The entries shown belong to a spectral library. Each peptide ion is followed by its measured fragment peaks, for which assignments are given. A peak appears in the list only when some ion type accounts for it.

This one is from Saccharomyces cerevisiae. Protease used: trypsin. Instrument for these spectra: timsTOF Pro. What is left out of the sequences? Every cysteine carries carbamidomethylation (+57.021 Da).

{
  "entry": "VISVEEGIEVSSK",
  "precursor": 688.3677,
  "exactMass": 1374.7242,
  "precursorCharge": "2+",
  "masses": [977.485,719.393,848.429,282.182,528.304,582.290,1163.580,321.172,1076.539,300.188,549.290,662.364,657.342,714.362,381.246,399.261],
  "heights": [1.00,0.90,0.76,0.66,0.55,0.50,0.45,0.35,0.32,0.29,0.25,0.25,0.18,0.18,0.18,0.16],
  "label": ["y9","y7","y8","b3-18","b5","y11^2","y11","y3","y10","b3","y5","y6","b6","b7","b4-18","b4"]
}
Match confidence: near certain

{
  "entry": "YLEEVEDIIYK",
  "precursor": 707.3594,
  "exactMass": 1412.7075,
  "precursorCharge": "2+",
  "masses": [879.480,535.240,762.391,249.160,277.155,780.403,406.197,606.309,698.350,569.283,626.329,1137.577,651.375,625.827,310.176,423.261,505.263,634.308,259.093],
  "heights": [1.00,0.91,0.86,0.76,0.68,0.55,0.53,0.42,0.41,0.26,0.22,0.22,0.20,0.17,0.16,0.16,0.12,0.10,0.09],
  "label": ["y7","b4","y6-18","a2","b2","y6","b3","a5","precursor-18^2","y9^2","y10^2 13C","y9","y5","y10^2","y2","y3","internal DIIY","b5","internal EE"]
}
Match confidence: near certain

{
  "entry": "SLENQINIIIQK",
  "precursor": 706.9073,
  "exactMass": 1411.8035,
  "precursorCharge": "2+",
  "masses": [728.463,388.254,841.546,1412.805,501.337,1083.650,1212.690,572.266,969.604,555.237,697.894,614.419,275.169,912.472,685.347,330.164,258.142,454.299,444.207,668.326,341.219,1194.689,711.431,485.232,895.450,470.234,1025.553,799.392,243.107,427.182,598.330,1007.536,663.393,372.148,597.848],
  "heights": [1.00,0.83,0.78,0.73,0.68,0.49,0.47,0.47,0.31,0.31,0.24,0.23,0.23,0.20,0.19,0.18,0.16,0.14,0.13,0.13,0.13,0.12,0.12,0.12,0.12,0.11,0.11,0.11,0.10,0.10,0.07,0.07,0.07,0.06,0.06],
  "label": ["y6","y3","y7","precursor","y4","y9","y10","b5","y8","b5-17","precursor-18^2","y5","y2","b8","b6","b3","y2-17","internal INII","b4","b6-17","internal INI","y10-18","y6-17","internal LENQ","b8-17","internal NQIN","b9","b7","internal NQ","b4-17","y10-17^2","b9-18","y11^2","internal ENQ","y10-18^2"]
}
Match confidence: near certain